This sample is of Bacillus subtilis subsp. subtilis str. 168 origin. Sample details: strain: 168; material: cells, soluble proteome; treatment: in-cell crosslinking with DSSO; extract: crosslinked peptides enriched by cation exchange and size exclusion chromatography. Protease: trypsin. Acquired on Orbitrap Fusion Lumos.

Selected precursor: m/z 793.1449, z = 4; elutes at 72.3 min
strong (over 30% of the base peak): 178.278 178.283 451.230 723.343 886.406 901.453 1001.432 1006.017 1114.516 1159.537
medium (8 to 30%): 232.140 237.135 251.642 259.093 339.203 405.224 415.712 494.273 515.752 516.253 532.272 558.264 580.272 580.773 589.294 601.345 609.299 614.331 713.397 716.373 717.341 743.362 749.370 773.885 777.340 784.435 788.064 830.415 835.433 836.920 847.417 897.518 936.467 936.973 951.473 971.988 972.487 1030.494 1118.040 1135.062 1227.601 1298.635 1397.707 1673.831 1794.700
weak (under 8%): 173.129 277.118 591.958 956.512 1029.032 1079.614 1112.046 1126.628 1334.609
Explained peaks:
232.14	y2 +GR
494.27	y4 +YV
609.30	y5 +D
723.34	y6 +N
886.41	y7 +Y
1001.43	y8 +D
1114.52	y9 +L
1227.60	y10 +L
1298.64	y11 +A
1397.71	y12 +V
836.92	y14^2+ +FQ
1006.02	y17^2+ +PLQ
1135.06	y19^2+ +EE
237.14	b2 +HV
405.22	b4 +PA
251.64	b5^2+ +P
601.35	b6 +V
716.37	b7 +D
830.42	b8 +N
415.71	b8^2+
901.45	b9 +A
451.23	b9^2+
1030.49	b10 +E
515.75	b10^2+
1159.54	b11 +E
580.27	b11^2+
749.37	b14^2+ +PLQ
936.47	b17^2+ +FQV
971.99	b18^2+ +A
259.09	int(EE)
339.20	int(PLQ)
614.33	int(PLQFQ)
713.40	int(PLQFQV)
516.25	b10^2+ 13C
580.77	b11^2+ 13C
936.97	b17^2+ 13C
Candidates, best first:
1. HVPAPVDNAEEPLQFQVALLDYNDYVGR, probability 99%
Modified residues: none; Molecular formula: C143H213N37O45; Protein match: Large ribosomal subunit assembly factor BipA (bipA, O07631); Location: 195-222; Protein's organism: Bacillus subtilis; Observed mass: 3168.550 Da; Order taken from the database: H1-V2, P3-A4, P12-Q14, F15-Q16, Y25-V26, G27-R28